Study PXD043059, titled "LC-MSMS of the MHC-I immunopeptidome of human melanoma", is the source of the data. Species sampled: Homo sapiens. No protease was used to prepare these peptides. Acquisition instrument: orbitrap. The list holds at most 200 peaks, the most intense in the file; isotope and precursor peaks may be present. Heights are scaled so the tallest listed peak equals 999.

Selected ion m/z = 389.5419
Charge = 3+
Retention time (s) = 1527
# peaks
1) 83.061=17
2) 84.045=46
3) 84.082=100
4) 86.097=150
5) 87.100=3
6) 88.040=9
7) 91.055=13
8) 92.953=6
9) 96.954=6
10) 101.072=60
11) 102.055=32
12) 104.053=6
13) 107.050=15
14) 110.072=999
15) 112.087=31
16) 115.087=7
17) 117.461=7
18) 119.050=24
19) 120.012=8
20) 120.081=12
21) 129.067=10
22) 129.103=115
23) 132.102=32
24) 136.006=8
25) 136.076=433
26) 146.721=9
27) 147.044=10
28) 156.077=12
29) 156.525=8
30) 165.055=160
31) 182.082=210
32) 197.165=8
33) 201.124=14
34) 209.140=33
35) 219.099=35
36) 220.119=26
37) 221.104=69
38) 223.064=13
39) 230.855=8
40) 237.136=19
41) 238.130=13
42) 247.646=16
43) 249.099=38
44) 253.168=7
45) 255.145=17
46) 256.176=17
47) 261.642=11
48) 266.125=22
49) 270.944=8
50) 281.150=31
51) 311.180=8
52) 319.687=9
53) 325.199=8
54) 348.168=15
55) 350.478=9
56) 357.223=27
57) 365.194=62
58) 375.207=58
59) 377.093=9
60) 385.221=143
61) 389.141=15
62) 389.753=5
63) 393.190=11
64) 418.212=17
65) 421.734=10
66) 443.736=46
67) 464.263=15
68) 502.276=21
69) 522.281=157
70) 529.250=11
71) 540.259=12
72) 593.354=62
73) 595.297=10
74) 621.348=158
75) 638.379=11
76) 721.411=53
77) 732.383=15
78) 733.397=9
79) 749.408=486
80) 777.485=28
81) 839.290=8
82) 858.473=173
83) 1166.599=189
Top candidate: RVEHVQHVY
P(correct): 99%
Elemental formula: C52H79N17O14 | Calculated monoisotopic mass: 1165.5992 Da | Precursor error: +4.0 ppm | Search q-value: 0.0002 | Source protein: E3 ubiquitin-protein ligase MYLIP (MYLIP, Q8WY64) | Residues the ladder does not order: R1-V2
Fragment ions:
ion	m/z
imm. E-H2O	84.045
imm. Q	101.072
imm. E	102.055
imm. H	110.072
imm. R-NH3	112.087
b2-NH3++	120.081
imm. Y	136.076
y1	182.082
int(HV-CO)	209.140
int(HV)	237.136
int(QH-CO)	238.130
b2	256.176
b4++	261.642
int(QH)	266.125
y2	281.150
b5++	311.180
a3	357.223
int(HVQ)	365.194
b6++	375.207
b3	385.221
y3	418.212
b7++	443.736
int(VQHV)	464.263
b4	522.281
a5	593.354
b5	621.348
a6	721.411
b6-NH3	732.383
b6	749.408